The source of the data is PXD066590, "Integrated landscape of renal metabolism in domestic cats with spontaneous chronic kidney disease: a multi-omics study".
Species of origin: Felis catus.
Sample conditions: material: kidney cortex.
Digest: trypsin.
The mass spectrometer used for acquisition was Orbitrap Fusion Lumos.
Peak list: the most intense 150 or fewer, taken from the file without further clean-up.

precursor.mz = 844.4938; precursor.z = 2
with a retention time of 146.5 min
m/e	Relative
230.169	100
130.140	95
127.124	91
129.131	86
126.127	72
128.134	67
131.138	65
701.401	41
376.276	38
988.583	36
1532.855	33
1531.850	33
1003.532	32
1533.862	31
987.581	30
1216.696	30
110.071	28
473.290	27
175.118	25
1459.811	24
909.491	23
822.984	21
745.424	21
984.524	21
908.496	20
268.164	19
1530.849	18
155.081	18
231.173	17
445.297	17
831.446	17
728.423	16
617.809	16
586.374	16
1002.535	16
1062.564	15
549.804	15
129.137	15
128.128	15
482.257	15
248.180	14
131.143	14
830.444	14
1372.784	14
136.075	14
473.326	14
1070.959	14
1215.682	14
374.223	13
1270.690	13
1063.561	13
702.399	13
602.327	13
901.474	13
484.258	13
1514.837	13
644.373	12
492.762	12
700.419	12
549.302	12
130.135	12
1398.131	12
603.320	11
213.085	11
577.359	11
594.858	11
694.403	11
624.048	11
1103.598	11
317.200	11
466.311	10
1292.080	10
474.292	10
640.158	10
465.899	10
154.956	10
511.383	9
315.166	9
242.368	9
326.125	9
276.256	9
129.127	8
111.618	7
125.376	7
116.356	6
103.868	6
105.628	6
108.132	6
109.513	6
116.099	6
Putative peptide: (+229.16)-SGVLDEATIATILR (prob. 99%)
Mods: a TMT 6/10/11-plex tag on the N-terminus
Formula: C71[13C]4H131N18[15N]O24
Calculated monoisotopic mass: 1686.9719 Da
Error: +0.7 ppm
Intensity explained: 52%
Cleavages seen: 9 of 13
Organism: Felis catus
Measured neutral mass: 1686.973 Da
Fragment annotation: reporter (126.127) | reporter (127.124) | reporter (128.128) | reporter (128.134) | reporter (129.127) | reporter (129.131) | reporter (129.137) | reporter (130.135) | reporter (130.140) | reporter (131.138) | reporter (131.143) | y1 (175.118) | intact tag (230.169) | intact tag M+1 (231.173) | b1 (317.200) | b2 (374.223) | a3 (445.297) | b3 (473.290) | b3 M+1 (474.292) | b4 (586.374) | b5 (701.401) | b5 M+1 (702.399) | b6 (830.444) | b7 (901.474) | b8-18 (984.524) | y9 (987.581) | y9 M+1 (988.583) | b8 (1002.535) | y11 (1215.682)